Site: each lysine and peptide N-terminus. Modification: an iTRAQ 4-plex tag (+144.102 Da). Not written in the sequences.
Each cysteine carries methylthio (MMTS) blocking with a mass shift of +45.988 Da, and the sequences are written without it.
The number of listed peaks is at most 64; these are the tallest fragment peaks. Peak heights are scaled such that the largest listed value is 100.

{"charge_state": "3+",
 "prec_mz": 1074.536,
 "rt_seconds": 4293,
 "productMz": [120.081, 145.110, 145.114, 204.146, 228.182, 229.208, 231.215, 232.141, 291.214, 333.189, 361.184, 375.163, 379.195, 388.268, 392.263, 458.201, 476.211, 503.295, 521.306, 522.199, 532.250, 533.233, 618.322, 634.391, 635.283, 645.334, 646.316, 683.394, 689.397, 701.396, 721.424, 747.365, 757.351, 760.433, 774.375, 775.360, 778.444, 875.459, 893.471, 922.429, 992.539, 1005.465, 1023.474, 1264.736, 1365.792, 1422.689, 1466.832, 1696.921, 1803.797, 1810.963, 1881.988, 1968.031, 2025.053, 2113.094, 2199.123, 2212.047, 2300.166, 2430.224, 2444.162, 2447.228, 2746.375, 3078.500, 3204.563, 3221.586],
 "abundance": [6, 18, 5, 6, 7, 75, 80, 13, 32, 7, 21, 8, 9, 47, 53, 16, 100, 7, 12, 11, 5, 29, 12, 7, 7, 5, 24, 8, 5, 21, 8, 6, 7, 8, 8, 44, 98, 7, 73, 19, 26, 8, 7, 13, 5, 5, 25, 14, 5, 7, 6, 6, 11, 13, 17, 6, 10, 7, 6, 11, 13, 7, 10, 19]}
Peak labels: 291.214 y1; 392.263 y2; 521.306 y3; 634.391 y4; 721.424 y5; 778.444 y6; 893.471 y7; 992.539 y8; 1264.736 y9; 1365.792 y10; 683.394 y10 2+; 1466.832 y11; 1696.921 y13; 1810.963 y14; 1881.988 y15; 2113.094 y18; 232.141 b1; 361.184 b2; 532.250 b4; 645.334 b5; 774.375 b6; 2444.162 b21; 503.295 y3-H2O; 760.433 y6-H2O; 875.459 y7-H2O; 2430.224 y21-H2O; 458.201 b3-NH3; 757.351 b6-NH3; 1005.465 b8-NH3; 2212.047 b19-H2O; 204.146 a1; 333.189 a2; 3221.586 precursor; 120.081 imm F; 145.110 whole tag
Hits:
- SENGLEFTSSGSANTETTKVN(deam)GSLETK (prob. 80%)
- SEN(deam)GLEFTSSGSANTETTKVNGSLETK (prob. 20%)
The doubt is over which residue is modified.
Species: Mus musculus; Precursor neutral mass: 3220.586 Da

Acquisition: The analysed material came from Mus musculus. Experimental condition: strain: 129S1 background; material: striatal synaptosomes; itraq channels: wild type and Igf2 enhancer knockout striatum pools. Digestion was done with trypsin. Mass spectrometer used: Q Exactive.